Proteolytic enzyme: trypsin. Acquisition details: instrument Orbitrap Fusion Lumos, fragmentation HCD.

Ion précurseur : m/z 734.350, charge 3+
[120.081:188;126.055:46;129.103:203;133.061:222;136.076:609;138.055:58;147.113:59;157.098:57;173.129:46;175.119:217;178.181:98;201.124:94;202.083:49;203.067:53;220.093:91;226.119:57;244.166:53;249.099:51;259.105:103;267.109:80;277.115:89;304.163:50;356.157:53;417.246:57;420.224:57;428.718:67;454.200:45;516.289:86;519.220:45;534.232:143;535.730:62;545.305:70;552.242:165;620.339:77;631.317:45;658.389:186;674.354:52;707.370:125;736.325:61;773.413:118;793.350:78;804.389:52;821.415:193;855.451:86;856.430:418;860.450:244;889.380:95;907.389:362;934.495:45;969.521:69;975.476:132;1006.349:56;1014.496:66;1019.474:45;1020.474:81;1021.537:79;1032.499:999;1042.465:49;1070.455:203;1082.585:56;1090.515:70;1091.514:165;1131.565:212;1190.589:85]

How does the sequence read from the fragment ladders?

Precursor: m/z 734.350; charge: 3+; neutral mass: 2200.028 Da.

y series, C-terminal end first, starting from the mass of water plus a proton (19.018):
y1 175.119: +156.101 = R
y2 304.163: +129.044 = E
y3 417.246: +113.083 = L/I
y4 545.305: +128.059 = Q
y5 658.389: +113.084 = L/I
y6 773.413: +115.024 = D
y7 860.450: +87.037 = S
y8 975.476: +115.026 = D
y9 1032.499: +57.023 = G
y10 1131.565: +99.066 = V
Subtracting the last y ion from MH+: 1069.47 = residues left unassigned

The b series goes from the N-terminus, and its starting value is a proton (1.007):
b2 267.109: +266.102 = possibly E + H
b(n) 552.242: +285.133 = possibly E + R, or V + W
b(n) 736.325: +184.083 = possibly P + S
b(n) 793.350: +57.025 = G
b(n) 907.389: +114.039 = N
b(n) 1070.455: +163.066 = Y

Result: [gap 266.102][gap 285.133][gap 184.083]GNYVGDSDLQLER, incomplete where a mass is shown. I and L are not distinguished.

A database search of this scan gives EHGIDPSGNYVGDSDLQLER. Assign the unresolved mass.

The gap of 266.102 is EH, calculated 266.102.
The gap of 285.133 is GID, calculated 285.132.
The gap of 184.083 is PS, calculated 184.085.
The peptide's calculated mass is 2200.003 Da.

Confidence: confident
Fragment annotation:
175.119 → y1
304.163 → y2
417.246 → y3
545.305 → y4
658.389 → y5
773.413 → y6
860.450 → y7
975.476 → y8
1032.499 → y9
1131.565 → y10
267.109 → b2
552.242 → b5
736.325 → b7
793.350 → b8
907.389 → b9
454.200 → b9++
1070.455 → b10
535.730 → b10++
249.099 → b2-H2O
534.232 → b5-H2O
889.380 → b9-H2O
1042.465 → a10
129.103 → int VG-CO
157.098 → int VG
203.067 → int DS
259.105 → int SGN
356.157 → int PSGN
519.220 → int PSGNY
136.076 → immonium Y